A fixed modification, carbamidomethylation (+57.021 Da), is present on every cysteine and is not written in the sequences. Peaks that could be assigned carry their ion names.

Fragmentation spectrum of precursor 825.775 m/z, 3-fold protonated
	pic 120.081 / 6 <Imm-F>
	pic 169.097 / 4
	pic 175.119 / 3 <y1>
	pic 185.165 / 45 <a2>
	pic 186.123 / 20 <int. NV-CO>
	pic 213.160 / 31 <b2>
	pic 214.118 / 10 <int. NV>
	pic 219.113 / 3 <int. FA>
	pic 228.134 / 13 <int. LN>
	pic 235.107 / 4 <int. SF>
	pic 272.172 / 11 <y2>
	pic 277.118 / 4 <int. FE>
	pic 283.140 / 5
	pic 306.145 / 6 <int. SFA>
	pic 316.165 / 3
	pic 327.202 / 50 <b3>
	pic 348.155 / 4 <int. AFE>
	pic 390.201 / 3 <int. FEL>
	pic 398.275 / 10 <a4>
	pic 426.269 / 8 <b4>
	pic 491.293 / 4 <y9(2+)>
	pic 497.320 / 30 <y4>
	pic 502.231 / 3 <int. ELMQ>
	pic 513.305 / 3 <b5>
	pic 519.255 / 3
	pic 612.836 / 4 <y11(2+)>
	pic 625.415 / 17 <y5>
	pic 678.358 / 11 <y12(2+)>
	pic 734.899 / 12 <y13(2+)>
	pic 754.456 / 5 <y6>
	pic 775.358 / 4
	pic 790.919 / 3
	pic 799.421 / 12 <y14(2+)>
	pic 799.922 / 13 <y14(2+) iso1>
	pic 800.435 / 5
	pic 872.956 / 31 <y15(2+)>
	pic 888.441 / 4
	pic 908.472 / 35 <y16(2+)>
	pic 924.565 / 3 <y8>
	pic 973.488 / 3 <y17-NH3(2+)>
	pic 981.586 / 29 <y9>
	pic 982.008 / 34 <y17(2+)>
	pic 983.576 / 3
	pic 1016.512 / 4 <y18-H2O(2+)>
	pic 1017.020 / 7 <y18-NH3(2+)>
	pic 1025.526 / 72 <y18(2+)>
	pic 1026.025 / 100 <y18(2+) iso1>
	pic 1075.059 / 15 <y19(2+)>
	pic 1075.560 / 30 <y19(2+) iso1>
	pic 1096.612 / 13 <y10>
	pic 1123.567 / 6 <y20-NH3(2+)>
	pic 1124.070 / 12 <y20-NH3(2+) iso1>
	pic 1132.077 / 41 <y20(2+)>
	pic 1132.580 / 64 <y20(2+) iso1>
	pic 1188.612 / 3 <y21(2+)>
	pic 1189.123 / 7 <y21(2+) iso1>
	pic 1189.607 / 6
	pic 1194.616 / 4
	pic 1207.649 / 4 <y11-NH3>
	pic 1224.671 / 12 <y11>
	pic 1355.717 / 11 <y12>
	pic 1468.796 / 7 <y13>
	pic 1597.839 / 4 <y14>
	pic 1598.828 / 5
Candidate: VLNVSFAFELMQDGGLEKPKPR
ID confidence: very strong, 99%
PTMs: none
Theoretical neutral mass: 2474.2992 Da
Explained intensity: 95%
Protein match: Alpha-parvin (PARVA, Q9NVD7)
Location: 324-345
Organism: Homo sapiens
Order not fixed by the main ion series: G15-L16, P19-K20

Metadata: The sample comes from Homo sapiens. Digested with trypsin. The data were collected using HCD fragmentation.